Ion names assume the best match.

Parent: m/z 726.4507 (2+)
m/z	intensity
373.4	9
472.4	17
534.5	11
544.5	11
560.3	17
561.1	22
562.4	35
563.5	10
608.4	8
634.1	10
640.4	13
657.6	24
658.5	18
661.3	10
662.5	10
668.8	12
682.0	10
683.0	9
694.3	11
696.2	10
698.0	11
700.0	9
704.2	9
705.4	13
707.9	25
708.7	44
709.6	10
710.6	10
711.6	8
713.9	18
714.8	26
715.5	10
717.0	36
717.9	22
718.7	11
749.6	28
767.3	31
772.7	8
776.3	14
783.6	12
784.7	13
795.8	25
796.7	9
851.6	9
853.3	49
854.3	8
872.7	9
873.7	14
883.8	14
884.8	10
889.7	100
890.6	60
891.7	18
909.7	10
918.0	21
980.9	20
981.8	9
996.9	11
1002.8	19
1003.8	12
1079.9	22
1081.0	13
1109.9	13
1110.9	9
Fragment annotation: precursor-H2O²⁺ (717.0), b10 (1079.9), b9 (980.9), y4 (472.4), y8 (883.8), y10 (1109.9), b10 iso1 (1081.0), y7 (784.7), y9 (996.9), b8 (909.7), y8 iso1 (884.8), y10 iso1 (1110.9), y3 (373.4), b9 iso1 (981.8)
Sequence: DKVILVQIAVPTR
ID confidence: 90%
Chemical formula: C66H118N18O18; Precursor mass error: -0.2 ppm; Matched intensity: 18%; Protein: alpha,alpha-trehalose-phosphate synthase (UDP-forming) (TPS2, D8T2E5); Position in protein: 423-435; Species: Selaginella moellendorffii; Neutral mass: 1450.887 Da; Order taken from the database: D1-V3, Q7-I8, P11-R13

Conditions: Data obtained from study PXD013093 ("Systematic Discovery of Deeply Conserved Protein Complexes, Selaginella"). Sample origin: Selaginella moellendorffii. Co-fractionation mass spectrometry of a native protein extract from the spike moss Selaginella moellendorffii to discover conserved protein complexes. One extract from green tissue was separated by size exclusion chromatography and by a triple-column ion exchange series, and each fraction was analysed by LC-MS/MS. Sample details: run type: fraction series; material: green tissue; extract: native protein extract, size exclusion chromatography; fraction: SEC fraction 12. The protein sample was treated with trypsin for digestion. Note that the instrument was Orbitrap Fusion Lumos. The fragment scans are low resolution (about ±0.5 m/z).